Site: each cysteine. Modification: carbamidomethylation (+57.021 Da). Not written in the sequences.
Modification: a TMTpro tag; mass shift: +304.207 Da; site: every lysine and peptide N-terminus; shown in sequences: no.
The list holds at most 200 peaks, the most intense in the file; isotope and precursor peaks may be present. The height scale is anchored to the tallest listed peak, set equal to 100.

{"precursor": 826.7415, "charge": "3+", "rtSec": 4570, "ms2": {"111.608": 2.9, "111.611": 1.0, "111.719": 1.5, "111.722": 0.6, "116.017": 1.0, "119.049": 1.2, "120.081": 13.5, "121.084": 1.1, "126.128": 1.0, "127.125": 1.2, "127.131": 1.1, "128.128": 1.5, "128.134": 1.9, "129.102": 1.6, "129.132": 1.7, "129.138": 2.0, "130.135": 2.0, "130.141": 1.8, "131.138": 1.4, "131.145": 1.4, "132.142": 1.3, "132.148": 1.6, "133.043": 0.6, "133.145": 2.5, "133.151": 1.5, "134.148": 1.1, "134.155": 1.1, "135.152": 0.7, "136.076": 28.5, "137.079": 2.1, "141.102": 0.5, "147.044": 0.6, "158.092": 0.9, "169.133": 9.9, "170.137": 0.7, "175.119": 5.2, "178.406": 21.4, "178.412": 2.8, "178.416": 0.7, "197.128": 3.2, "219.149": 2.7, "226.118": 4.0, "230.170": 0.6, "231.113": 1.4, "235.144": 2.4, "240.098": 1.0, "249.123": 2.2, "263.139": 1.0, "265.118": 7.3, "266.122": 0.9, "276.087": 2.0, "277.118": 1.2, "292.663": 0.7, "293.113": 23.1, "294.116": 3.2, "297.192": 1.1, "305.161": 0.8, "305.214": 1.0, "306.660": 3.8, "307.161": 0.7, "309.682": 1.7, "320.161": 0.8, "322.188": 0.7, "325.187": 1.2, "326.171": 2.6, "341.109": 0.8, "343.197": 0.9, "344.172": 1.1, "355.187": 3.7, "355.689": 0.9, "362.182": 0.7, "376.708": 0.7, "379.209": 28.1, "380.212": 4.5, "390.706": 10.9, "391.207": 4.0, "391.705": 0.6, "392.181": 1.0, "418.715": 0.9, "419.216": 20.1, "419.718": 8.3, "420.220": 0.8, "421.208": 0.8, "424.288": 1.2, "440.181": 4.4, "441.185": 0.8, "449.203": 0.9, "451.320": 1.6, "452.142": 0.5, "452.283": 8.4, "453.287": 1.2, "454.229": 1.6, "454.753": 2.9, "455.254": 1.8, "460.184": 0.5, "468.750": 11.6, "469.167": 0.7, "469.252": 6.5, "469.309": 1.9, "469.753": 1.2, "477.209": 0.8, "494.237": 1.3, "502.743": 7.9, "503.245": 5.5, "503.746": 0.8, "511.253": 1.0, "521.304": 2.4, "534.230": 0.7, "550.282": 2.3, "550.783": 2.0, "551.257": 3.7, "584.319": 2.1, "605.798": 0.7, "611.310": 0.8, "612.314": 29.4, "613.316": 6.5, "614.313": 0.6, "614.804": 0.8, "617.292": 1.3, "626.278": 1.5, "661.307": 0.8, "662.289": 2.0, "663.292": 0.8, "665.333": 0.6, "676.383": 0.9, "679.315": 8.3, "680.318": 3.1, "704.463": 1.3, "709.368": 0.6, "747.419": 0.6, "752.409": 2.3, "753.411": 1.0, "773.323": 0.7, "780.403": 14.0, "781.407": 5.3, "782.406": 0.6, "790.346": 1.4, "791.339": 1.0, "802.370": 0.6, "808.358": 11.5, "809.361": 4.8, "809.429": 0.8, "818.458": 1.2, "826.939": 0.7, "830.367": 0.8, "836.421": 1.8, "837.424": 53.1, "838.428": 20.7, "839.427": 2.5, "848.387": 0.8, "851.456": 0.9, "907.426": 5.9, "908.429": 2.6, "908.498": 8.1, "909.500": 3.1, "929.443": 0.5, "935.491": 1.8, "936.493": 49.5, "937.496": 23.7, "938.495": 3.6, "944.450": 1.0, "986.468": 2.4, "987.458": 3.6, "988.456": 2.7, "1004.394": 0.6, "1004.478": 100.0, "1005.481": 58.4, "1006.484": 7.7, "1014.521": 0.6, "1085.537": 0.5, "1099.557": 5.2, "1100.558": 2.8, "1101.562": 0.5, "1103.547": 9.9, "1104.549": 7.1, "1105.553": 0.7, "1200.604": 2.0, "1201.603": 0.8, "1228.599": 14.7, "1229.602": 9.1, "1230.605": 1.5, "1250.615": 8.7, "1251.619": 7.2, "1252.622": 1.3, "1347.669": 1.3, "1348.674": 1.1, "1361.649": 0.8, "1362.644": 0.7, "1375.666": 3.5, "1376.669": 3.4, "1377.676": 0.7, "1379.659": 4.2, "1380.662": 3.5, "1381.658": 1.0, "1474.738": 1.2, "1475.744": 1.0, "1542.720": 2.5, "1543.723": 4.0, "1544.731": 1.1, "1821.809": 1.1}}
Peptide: FCPAGVYEFVPVEQGDGFR
P(correct): 0.99
Mods: only the fixed ones
Molecular formula: C108[13C]7H165N25[15N]2O32S
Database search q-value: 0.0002
Order not fixed by the main ion series: none
Peaks accounted for: 120.081 -> imm F, 121.084 -> imm F 13C, 126.128 -> reporter, 127.125 -> reporter, 127.131 -> reporter, 128.128 -> reporter, 128.134 -> reporter, 129.132 -> reporter, 129.138 -> reporter, 130.135 -> reporter, 130.141 -> reporter, 131.138 -> reporter, 131.145 -> reporter, 132.142 -> reporter, 132.148 -> reporter, 133.043 -> imm C(cam), 133.145 -> reporter, 133.151 -> reporter, 134.148 -> reporter, 134.155 -> reporter, 135.152 -> reporter, 136.076 -> imm Y, 137.079 -> imm Y 13C, 158.092 -> y1-NH3, 169.133 -> VP-CO internal, 170.137 -> VP-CO internal 13C, 175.119 -> y1, 197.128 -> VP internal, 226.118 -> PAG internal, 235.144 -> VY-CO internal, 249.123 -> EF-CO internal, 263.139 -> VY internal, 265.118 -> YE-CO internal, 266.122 -> YE-CO internal 13C, 277.118 -> EF internal, 293.113 -> YE internal, 294.116 -> YE internal 13C, 305.161 -> y2-NH3, 305.214 -> cleaved tag, 320.161 -> GVY internal, 322.188 -> y2, 325.187 -> PAGV internal, 326.171 -> PVE internal, 362.182 -> y3-NH3, 379.209 -> y3, 380.212 -> y3 13C, 392.181 -> VYE internal, 424.288 -> a1, 440.181 -> YEF internal, 441.185 -> YEF internal 13C, 449.203 -> GVYE internal, 452.283 -> b1, 453.287 -> b1 13C, 454.229 -> PVEQ internal, 477.209 -> y4-NH3, 494.237 -> y4, 502.743 -> y9^2, 503.245 -> y9^2 13C, 503.746 -> y9^2 13C2, 511.253 -> PVEQG internal, 534.230 -> y5-NH3, 551.257 -> y5, 584.319 -> a2, 612.314 -> b2, 613.316 -> b2 13C, 617.292 -> y11-NH3^2, 626.278 -> PVEQGD internal, 661.307 -> y6-H2O, 662.289 -> y6-NH3, 663.292 -> y6-NH3 13C, 679.315 -> y6, 680.318 -> y6 13C, 709.368 -> b3, 752.409 -> a4, 753.411 -> a4 13C, 780.403 -> b4, 781.407 -> b4 13C, 782.406 -> b4 13C2, 790.346 -> y7-H2O, 791.339 -> y7-NH3, 808.358 -> y7, 809.361 -> y7 13C, 809.429 -> a5, 837.424 -> b5, 838.428 -> b5 13C, 839.427 -> b5 13C2, 907.426 -> y8, 908.429 -> y8 13C, 908.498 -> a6, 909.500 -> a6 13C, 936.493 -> b6, 937.496 -> b6 13C, 938.495 -> b6 13C2, 986.468 -> y9-H2O, 987.458 -> y9-NH3, 988.456 -> y9-NH3 13C, 1004.478 -> y9, 1005.481 -> y9 13C, 1006.484 -> y9 13C2, 1085.537 -> y10-H2O, 1099.557 -> b7, 1100.558 -> b7 13C, 1101.562 -> b7 13C2, 1103.547 -> y10, 1104.549 -> y10 13C, 1105.553 -> y10 13C2, 1200.604 -> a8, 1201.603 -> a8 13C, 1228.599 -> b8, 1229.602 -> b8 13C, 1230.605 -> b8 13C2, 1250.615 -> y11, 1251.619 -> y11 13C, 1252.622 -> y11 13C2, 1347.669 -> a9, 1348.674 -> a9 13C, 1361.649 -> y12-H2O, 1362.644 -> y12-H2O 13C, 1375.666 -> b9, 1376.669 -> b9 13C, 1377.676 -> b9 13C2, 1379.659 -> y12, 1380.662 -> y12 13C, 1381.658 -> y12 13C2, 1474.738 -> b10, 1475.744 -> b10 13C, 1542.720 -> y13, 1543.723 -> y13 13C, 1544.731 -> y13 13C2

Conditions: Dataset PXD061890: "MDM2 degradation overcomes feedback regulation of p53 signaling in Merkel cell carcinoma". The sample was prepared from Homo sapiens. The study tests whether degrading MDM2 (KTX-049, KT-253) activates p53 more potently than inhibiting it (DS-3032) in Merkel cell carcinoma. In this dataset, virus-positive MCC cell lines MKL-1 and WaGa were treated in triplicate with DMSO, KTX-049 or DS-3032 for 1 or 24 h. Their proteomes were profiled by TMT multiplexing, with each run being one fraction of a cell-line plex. Digestion enzyme: trypsin. Instrument: Orbitrap Fusion Lumos; fragmentation: HCD.